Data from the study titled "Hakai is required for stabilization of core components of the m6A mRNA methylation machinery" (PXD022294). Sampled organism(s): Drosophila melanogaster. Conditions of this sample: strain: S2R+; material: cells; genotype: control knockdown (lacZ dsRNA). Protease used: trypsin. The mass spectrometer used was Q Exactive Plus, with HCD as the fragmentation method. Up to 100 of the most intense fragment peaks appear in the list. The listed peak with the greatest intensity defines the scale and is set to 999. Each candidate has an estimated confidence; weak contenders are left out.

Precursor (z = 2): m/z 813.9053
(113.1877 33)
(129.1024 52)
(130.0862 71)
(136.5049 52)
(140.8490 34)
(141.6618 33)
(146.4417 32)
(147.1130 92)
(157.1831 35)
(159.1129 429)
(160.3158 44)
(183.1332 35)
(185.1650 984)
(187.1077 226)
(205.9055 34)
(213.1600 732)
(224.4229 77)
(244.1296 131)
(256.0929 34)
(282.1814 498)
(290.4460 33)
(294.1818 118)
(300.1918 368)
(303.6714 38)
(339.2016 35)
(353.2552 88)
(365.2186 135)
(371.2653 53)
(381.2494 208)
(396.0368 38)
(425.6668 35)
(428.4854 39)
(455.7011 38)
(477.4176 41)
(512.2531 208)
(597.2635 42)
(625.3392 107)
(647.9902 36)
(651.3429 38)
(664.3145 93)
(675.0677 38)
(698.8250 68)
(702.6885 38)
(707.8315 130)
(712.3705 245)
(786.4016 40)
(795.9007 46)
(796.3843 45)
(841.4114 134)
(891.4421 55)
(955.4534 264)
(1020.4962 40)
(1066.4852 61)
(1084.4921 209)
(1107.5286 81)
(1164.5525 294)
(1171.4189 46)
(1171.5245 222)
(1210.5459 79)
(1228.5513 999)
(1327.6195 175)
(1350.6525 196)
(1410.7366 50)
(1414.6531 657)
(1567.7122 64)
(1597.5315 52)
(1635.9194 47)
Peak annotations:
mz,ion
147.1130,y1 +K
294.1818,y2 +F
365.2186,y3 +A
512.2531,y4 +M[+15.9949]
625.3392,y5 +I
712.3705,y6 +S
841.4114,y7 +E
955.4534,y8 +N
1084.4921,y9 +E
1171.5245,y10 +S
1228.5513,y11 +G
1327.6195,y12 +V
664.3145,y12++
1414.6531,y13 +S
707.8315,y13++
213.1600,b2 +IV
300.1918,b3 +S
786.4016,b8
129.1024,y1-H2O
130.0862,y1-NH3
1020.4962,y9-CH4SO
1066.4852,y9-H2O
1107.5286,y10-CH4SO
1164.5525,y11-CH4SO
1210.5459,y11-H2O
1350.6525,y13-CH4SO
698.8250,y13-H2O++
282.1814,b3-H2O
381.2494,b4-H2O
185.1650,a2
159.1129,VS-CO internal
187.1077,VS internal
244.1296,SVG internal
Assignment: IVSVGSENESIM[+15.9949]AFK (confidence 0.99)
Modified residues: oxidation on M12 | Calculated monoisotopic mass: 1625.7971 Da | Mass error: -0.6 ppm | Matched intensity: 85% | Bonds covered: 13 of 14 | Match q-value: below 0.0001 | Protein match: Tripeptidyl-peptidase 2 (TppII, Q9V6K1) | Position in protein: 823-837 | Order not shown by the fragments: I1-V2